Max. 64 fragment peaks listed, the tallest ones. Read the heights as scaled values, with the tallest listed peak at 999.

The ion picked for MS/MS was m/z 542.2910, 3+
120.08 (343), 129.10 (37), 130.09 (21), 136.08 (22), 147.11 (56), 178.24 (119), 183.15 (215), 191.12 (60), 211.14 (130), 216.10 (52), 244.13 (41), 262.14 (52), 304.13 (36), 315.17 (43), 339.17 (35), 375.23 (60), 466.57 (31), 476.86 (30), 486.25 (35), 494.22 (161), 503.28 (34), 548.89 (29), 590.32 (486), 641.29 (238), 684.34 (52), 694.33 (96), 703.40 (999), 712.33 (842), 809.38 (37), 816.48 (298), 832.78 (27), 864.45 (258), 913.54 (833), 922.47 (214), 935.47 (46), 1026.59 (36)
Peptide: KDSYFAPIISQLDK
Probability correct: 0.60
Alternative assignments: KDSYFAPILSQLDK, probability 0.40
Leucine and isoleucine cannot be told apart here.
Measured neutral mass: 1623.851 Da
Ions assigned, assuming the first: 120.08 is Imm-F, 129.10 is y1-H2O, 130.09 is y1-NH3, 136.08 is Imm-Y, 147.11 is y1, 183.15 is PI-CO internal, 211.14 is PI internal, 216.10 is SQ internal, 244.13 is b2, 262.14 is y2, 375.23 is y3, 486.25 is y4-NH3, 494.22 is b4, 503.28 is y4, 590.32 is y5, 641.29 is b5, 684.34 is a6, 694.33 is b6-H2O, 703.40 is y6, 712.33 is b6, 809.38 is b7, 816.48 is y7, 913.54 is y8, 922.47 is b8

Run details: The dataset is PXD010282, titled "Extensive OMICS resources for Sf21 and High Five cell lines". Species in the dataset: Spodoptera frugiperda and Trichoplusia ni. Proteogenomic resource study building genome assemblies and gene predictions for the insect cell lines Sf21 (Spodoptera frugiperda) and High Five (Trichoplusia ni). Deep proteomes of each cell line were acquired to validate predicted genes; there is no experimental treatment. Sample conditions: strain: High Five; material: cells; extract: tryptic peptides, high pH reversed-phase prefractionated; method: MaxQuant Andromeda peak list, HCD FTMS. Cleavage enzyme: trypsin. The peak lists were processed by MaxQuant, which moves fragments of known charge to their 1+ m/z.